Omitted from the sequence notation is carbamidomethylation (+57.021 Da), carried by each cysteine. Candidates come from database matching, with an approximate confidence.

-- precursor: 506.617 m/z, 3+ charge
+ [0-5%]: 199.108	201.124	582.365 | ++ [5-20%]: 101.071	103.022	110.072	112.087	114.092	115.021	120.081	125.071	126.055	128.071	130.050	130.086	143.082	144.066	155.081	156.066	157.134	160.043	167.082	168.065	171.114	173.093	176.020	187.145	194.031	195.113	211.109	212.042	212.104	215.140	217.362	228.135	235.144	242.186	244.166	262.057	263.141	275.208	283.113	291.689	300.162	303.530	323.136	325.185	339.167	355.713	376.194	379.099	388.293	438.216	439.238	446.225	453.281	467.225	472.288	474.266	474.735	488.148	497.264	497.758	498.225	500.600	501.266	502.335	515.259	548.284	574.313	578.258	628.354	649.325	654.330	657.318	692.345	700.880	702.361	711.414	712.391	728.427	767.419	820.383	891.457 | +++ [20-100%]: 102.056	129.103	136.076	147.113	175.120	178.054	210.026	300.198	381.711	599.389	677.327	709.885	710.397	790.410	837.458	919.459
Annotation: {"147.113": "y1", "275.208": "y2", "388.293": "y3", "502.335": "y4", "599.389": "y5", "300.198": "y5(2+)", "728.427": "y6", "628.354": "y10(2+)", "709.885": "y11(2+)", "263.141": "b2", "548.284": "b4", "677.327": "b5", "339.167": "b5(2+)", "790.410": "b6", "919.459": "b7", "129.103": "y1-H2O", "130.086": "y1-NH3", "582.365": "y5-NH3", "291.689": "y5-NH3(2+)", "355.713": "y6-H2O(2+)", "700.880": "y11-H2O(2+)", "235.144": "a2", "891.457": "a7", "325.185": "internal PNL", "453.281": "internal PNLK", "578.258": "internal YREE", "102.056": "immonium E", "112.087": "immonium R-NH3", "136.076": "immonium Y"}
Candidate sequences:
- VYREEIEPNLKK | high, 99%
Chemical formula: C68H112N18O21 | Intensity explained: 50% | Cleavages seen: 10 of 11 | Protein match: Ketol-acid reductoisomerase (NADP(+)) (ilvC, A0ABT6TK08) | Precursor neutral mass: 1516.829 Da

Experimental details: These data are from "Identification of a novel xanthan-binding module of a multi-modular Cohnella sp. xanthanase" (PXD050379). Sample organism: Cohnella sp. Digestion of the proteins employed trypsin. Peptides were fragmented with HCD and the spectra were recorded on Q Exactive HF.